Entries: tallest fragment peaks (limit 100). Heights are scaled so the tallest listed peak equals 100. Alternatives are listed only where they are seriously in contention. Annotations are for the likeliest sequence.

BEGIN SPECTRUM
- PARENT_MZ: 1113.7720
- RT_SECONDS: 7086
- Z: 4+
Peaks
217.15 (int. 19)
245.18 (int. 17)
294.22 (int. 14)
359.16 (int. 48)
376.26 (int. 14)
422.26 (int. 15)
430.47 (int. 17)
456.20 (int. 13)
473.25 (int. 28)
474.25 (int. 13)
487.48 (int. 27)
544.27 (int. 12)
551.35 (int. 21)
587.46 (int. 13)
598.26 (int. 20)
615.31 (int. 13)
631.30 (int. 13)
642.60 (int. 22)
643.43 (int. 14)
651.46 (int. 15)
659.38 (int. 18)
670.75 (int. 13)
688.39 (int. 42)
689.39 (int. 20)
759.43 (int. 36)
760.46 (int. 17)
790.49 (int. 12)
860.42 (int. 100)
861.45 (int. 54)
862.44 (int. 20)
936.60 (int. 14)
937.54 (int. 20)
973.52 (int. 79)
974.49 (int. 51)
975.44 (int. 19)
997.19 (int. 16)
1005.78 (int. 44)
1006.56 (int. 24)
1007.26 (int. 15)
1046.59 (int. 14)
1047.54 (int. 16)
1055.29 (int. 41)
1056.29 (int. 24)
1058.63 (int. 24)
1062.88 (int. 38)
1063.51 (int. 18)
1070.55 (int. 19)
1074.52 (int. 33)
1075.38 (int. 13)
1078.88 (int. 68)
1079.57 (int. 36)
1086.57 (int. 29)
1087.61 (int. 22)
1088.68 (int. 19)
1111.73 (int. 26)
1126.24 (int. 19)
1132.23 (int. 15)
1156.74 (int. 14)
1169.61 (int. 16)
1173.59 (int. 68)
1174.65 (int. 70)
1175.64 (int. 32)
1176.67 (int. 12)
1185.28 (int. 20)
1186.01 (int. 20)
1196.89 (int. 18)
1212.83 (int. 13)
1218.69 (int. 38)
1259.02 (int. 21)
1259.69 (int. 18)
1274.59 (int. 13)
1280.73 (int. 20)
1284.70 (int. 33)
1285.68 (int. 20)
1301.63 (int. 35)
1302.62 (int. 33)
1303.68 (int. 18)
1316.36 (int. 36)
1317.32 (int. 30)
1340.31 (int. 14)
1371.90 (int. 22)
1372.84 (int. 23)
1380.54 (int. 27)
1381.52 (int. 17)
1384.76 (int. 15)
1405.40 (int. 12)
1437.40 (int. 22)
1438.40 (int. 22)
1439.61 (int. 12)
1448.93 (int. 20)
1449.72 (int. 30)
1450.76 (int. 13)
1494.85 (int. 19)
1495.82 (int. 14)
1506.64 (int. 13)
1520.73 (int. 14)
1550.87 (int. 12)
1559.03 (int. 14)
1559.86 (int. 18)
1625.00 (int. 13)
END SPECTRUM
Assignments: 294.22 = y2, 422.26 = y3, 551.35 = y4, 688.39 = y5, 759.43 = y6, 860.42 = y7, 973.52 = y8, 487.48 = y8++, 1086.57 = y9, 1173.59 = y10, 587.46 = y10++, 1301.63 = y11, 651.46 = y11++, 1005.78 = y17++, 1055.29 = y18++, 1111.73 = y19++, 1185.28 = y20++, 1316.36 = y22++, 1559.03 = y26++, 615.31 = b6, 1284.70 = y11-NH3, 598.26 = b6-NH3, 359.16 = a4, 473.25 = a5, 689.39 = y5 13C, 760.46 = y6 13C, 861.45 = y7 13C, 974.49 = y8 13C, 1087.61 = y9 13C, 1285.68 = y11-NH3 13C, 1302.62 = y11 13C
Best candidate: AAPFNNWM[Oxidation]EGAMEDLQDM[Oxidation]FIVHSIEEIQSLITAHEQFK, probability 50%; alternatively AAPFNNWMEGAM[Oxidation]EDLQDM[Oxidation]FIVHSIEEIQSLITAHEQFK, probability 35%; alternatively AAPFNNWM[Oxidation]EGAM[Oxidation]EDLQDMFIVHSIEEIQSLITAHEQFK, probability 15%
The site of the modification is ambiguous.
Source protein: Alpha-actinin-2 (ACTN2, P35609)
Protein positions: 525-562
Protein's organism: Homo sapiens

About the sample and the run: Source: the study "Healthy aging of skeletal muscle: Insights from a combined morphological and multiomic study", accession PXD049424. Sample source (organism): Homo sapiens. For digestion, trypsin was used. For these measurements the instrument was Orbitrap Fusion Lumos and fragmentation was done by HCD. Fragment m/z values are accurate only to about 0.5.